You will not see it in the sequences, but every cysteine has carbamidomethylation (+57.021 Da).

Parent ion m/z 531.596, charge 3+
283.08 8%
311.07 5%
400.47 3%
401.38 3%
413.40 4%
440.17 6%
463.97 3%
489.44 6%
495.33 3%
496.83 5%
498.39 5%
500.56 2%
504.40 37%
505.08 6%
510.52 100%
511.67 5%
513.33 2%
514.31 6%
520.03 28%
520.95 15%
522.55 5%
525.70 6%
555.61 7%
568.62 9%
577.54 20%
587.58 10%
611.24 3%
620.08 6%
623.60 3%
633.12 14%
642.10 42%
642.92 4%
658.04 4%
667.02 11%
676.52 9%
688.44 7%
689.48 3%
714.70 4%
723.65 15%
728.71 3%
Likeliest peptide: M[+15.9949]YELNTHTGEIIR - 99%
Formula: C68H109N19O23S
Explained intensity: 26%
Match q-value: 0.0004
Protein: Uncharacterized protein SAV1921 (SAV1921, Q99SW6)
Protein positions: 112-124
Protein's organism: Staphylococcus aureus
Precursor neutral mass: 1591.766 Da
Residues the ladder does not order: L4-N5, T8-R13
Peak labels: a2 (283.08), b2 (311.07), y7^2+ (413.40), b3 (440.17), y8^2+ (463.97), y4-NH3 (513.33), y10^2+ (577.54), y11^2+ (642.10), y6 (688.44), y6 iso1 (689.48), y12^2+ (723.65)

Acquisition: The material is from Staphylococcus aureus subsp. aureus str. Newman. Proteins were cut into peptides with trypsin. MS2 fragmentation method: CID. The fragment scans are low resolution (about ±0.5 m/z).